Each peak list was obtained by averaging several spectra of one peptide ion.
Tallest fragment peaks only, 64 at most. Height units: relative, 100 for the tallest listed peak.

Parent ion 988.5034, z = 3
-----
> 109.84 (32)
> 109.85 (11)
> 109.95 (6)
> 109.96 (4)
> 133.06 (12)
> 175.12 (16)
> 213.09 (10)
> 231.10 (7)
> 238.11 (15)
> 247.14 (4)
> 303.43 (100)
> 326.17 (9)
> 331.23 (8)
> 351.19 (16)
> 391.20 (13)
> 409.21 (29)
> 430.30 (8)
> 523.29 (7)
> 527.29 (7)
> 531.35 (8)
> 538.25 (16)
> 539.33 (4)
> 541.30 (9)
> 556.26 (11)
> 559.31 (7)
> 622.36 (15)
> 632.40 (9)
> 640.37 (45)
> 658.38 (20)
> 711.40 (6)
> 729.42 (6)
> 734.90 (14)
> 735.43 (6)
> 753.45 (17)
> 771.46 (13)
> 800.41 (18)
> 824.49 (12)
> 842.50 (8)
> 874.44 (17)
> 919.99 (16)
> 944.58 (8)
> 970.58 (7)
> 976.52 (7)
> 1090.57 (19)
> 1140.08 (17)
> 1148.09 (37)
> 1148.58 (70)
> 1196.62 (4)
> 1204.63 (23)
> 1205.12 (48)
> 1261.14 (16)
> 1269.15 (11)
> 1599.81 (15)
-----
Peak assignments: 175.12 (y1 +R); 734.90 (y12^2); 919.99 (y15^2 +EQI); 976.52 (y16^2 +I); 1090.57 (y18^2 +NN); 1148.09 (y19^2 +D); 1204.63 (y20^2 +I); 1269.15 (y21^2 +E); 326.17 (b3 +E(-18.01)LT); 556.26 (b5 +TE); 409.21 (b4-H2O); 538.25 (b5-H2O); 1148.58 (y19^2 13C); 1205.12 (y20^2 13C)
Putative peptide: E(-18.01)LTTEIDNNIEQISSYKSEITELRR (probable, 90%)
Modified residues: cyclisation to pyroglutamate on E1
Matched intensity: 37%

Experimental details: Sample organism: Escherichia coli. How were the ions fragmented? By HCD.